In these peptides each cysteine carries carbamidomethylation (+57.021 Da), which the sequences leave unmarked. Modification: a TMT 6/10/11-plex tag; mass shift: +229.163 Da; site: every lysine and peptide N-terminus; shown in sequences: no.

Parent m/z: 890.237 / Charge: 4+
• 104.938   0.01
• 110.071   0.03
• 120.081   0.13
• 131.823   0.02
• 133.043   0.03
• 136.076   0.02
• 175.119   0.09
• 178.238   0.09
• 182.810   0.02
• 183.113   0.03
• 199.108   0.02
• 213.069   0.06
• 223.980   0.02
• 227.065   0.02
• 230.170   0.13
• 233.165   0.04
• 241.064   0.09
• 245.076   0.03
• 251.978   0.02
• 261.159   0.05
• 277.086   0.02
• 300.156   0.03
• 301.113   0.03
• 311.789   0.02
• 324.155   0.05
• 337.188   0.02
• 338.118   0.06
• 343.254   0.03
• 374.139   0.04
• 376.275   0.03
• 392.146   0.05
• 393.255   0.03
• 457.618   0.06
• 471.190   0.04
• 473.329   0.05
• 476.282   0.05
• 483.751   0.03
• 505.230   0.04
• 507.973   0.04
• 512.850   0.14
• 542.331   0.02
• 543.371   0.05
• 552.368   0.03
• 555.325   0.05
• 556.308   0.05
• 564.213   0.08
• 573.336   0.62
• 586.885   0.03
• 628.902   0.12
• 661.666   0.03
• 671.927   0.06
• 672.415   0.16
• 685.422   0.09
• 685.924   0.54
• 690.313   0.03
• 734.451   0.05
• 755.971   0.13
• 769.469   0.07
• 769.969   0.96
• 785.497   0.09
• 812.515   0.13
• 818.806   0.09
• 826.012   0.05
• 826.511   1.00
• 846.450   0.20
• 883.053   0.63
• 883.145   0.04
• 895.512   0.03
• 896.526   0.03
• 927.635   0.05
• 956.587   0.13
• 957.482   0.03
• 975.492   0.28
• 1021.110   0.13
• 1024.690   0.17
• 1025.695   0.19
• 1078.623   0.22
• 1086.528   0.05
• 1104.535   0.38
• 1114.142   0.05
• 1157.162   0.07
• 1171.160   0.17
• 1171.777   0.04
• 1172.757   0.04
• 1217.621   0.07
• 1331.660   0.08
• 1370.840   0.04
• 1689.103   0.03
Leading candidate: LSLELGGKNPAIIFEDANLEECIPTTVR
Estimated confidence: 99%
Monoisotopic mass: 3556.9217 Da; Matched intensity: 73%; Backbone bonds with an ion: 21 of 27; Species: Felis catus; Measured neutral mass: 3556.919 Da; Residues the ladder does not order: S2-L3, G6-K8, C22-I23, T25-V27
Fragment assignments: y1 +R (175.119), y4 +TTV (476.282), y5 +P (573.336), y7 +CI (846.450), y8 +E (975.492), y9 +E (1104.535), y10 +L (1217.621), y11 +N (1331.660), b1 +L (343.254), b3 +SL (543.371), b4 +E (672.415), b5 +L (785.497), b8²⁺ +GGK (628.902), b9 +N (1370.840), b9²⁺ (685.924), b10²⁺ +P (734.451), b11²⁺ +A (769.969), b12²⁺ +I (826.511), b13²⁺ +I (883.053), b14²⁺ +F (956.587), b15²⁺ +E (1021.110), b16²⁺ +D (1078.623), b17²⁺ +A (1114.142), b18²⁺ +N (1171.160), y5-H2O (555.325), y5-NH3 (556.308), y8-H2O (957.482), y9-H2O (1086.528), internal PT (199.108), internal ED-H2O (227.065), internal IF-CO (233.165), internal ED (245.076), internal IF (261.159), internal ELG (300.156), internal DAN (301.113), internal FED (392.146), internal IFED (505.230), internal PAIIF (542.331), immonium F (120.081), immonium C(cam) (133.043), tag ion (230.170)

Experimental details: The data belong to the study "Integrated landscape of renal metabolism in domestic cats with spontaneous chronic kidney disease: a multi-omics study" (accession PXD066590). This sample is of Felis catus origin. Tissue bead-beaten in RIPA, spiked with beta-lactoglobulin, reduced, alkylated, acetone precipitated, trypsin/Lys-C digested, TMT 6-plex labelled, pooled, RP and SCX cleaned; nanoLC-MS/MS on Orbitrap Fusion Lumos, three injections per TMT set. Conditions of this sample: material: kidney medulla. Protease used: trypsin. Run on Orbitrap Fusion Lumos.